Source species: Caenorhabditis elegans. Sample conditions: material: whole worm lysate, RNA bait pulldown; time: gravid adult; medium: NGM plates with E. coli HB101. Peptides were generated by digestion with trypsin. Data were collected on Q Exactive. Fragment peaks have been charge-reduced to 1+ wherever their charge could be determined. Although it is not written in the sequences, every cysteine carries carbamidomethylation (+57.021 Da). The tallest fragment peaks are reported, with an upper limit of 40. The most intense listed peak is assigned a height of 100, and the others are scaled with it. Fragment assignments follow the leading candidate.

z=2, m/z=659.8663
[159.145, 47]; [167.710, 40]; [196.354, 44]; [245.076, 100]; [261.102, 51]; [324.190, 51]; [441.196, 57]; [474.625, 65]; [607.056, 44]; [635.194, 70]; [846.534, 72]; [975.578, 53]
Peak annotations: 846.534 y(7), 975.578 y(8), 245.076 b(2)
Candidates, best first:
1. EDVEFVQIVIK	probable, 90%
Elemental formula: C61H99N13O19
Monoisotopic mass: 1317.7180 Da
Mass error: +0.0 ppm
Bonds covered: 3 of 10
Protein: Pseudouridylate synthase 1 homolog (pus-1, Q9XXN0)
Residues: 231-241
Organism: Caenorhabditis elegans
Order not fixed by the main ion series: E1-D2, F5-K11